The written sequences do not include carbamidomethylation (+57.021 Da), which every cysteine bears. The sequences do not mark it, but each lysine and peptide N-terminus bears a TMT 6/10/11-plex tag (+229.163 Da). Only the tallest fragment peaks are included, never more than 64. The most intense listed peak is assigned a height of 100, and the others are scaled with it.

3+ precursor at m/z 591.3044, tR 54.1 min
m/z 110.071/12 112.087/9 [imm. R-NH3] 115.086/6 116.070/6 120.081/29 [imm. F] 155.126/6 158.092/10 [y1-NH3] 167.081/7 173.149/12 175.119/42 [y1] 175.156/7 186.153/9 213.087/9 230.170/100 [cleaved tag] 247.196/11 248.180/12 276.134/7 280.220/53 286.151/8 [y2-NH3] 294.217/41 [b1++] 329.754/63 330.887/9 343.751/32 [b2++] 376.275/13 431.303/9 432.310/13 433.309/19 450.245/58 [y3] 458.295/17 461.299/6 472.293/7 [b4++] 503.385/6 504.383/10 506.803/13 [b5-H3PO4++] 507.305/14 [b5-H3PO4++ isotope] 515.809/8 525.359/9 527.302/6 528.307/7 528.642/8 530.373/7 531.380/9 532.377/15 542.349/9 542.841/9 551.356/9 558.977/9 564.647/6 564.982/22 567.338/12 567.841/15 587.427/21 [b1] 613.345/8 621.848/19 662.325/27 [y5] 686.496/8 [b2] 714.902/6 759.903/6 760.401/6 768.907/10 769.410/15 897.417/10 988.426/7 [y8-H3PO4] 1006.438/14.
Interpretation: KVPCS(ph)PDFQR
Probability correct: 99%
Mods: phosphorylation on S5 | Precursor mass error: +1.1 ppm | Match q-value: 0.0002 | From protein: Very large A-kinase anchor protein (CRYBG3, Q68DQ2) | Protein's organism: Homo sapiens | Order taken from the database: P3-C4, P6-D7, F8-Q9

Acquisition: Sample origin: Homo sapiens. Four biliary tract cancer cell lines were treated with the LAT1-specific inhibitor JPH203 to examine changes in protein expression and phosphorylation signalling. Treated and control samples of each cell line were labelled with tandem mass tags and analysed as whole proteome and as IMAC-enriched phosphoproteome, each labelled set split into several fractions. Sample details: strain: HuCCT1; material: biliary tract cancer cells; extract: IMAC phosphopeptide enrichment. Proteolytic enzyme: trypsin. Spectrometer: Q Exactive.